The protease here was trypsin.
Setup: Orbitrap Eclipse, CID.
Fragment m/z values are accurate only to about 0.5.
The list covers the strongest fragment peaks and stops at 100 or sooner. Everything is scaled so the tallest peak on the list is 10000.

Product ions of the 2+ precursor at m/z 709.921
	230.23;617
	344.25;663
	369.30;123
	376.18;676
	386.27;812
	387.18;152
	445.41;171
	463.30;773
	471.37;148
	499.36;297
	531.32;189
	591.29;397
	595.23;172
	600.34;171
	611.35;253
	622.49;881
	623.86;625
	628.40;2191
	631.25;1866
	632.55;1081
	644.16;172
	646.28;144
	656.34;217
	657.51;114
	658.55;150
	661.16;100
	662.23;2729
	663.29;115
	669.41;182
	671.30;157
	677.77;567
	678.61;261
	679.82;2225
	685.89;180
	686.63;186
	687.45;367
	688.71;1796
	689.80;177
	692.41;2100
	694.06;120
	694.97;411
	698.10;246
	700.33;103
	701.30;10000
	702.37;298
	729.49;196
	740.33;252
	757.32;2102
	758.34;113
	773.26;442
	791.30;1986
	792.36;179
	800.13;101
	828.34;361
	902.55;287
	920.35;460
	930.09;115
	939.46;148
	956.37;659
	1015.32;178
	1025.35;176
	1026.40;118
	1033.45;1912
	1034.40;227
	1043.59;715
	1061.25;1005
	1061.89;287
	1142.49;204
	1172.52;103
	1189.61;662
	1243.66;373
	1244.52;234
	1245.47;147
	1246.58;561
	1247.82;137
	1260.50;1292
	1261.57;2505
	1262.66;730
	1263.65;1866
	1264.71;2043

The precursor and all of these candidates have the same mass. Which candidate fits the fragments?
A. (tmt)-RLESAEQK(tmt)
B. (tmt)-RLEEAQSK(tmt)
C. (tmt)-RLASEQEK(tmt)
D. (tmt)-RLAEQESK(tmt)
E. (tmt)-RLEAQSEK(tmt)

Option: B; peptide: (tmt)-RLEEAQSK(tmt).

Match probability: 99%
Interpreted peaks:
- 376.18: y1
- 463.30: y2
- 591.29: y3
- 662.23: y4
- 791.30: y5
- 920.35: y6
- 1033.45: y7
- 386.27: b1
- 499.36: b2
- 628.40: b3
- 757.32: b4
- 828.34: b5
- 956.37: b6
- 1043.59: b7
- 773.26: y5-H2O
- 902.55: y6-H2O
- 611.35: b3-NH3
- 740.33: b4-NH3
- 701.30: p-H2O 2+
- 387.18: b1 iso1
- 663.29: y4 iso1
- 758.34: b4 iso1
- 792.36: y5 iso1
- 1034.40: y7 iso1